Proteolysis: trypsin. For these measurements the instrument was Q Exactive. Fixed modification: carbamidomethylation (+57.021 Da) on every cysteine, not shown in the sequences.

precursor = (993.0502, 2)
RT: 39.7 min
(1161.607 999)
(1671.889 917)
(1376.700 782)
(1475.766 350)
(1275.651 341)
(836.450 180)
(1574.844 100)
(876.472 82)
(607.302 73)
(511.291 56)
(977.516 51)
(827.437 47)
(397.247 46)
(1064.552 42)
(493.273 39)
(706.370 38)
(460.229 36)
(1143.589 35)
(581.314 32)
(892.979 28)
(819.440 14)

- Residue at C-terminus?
  R, that is, arginine.

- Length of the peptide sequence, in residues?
  Residue count: 19.

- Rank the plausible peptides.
  - SLIPVVTNPSTGLVFGNNR: 99%

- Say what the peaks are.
  460.229 [y(4)], 607.302 [y(5)], 706.370 [y(6)], 876.472 [y(8)], 977.516 [y(9)], 1064.552 [y(10)], 1161.607 [y(11)], 581.314 [y(11)(2+)], 1275.651 [y(12)], 1376.700 [y(13)], 1475.766 [y(14)], 1574.844 [y(15)], 1671.889 [y(16)], 836.450 [y(16)(2+)], 1143.589 [y(11)-18], 827.437 [y(16)-18(2+)], 397.247 [int PVVT], 511.291 [int PVVTN]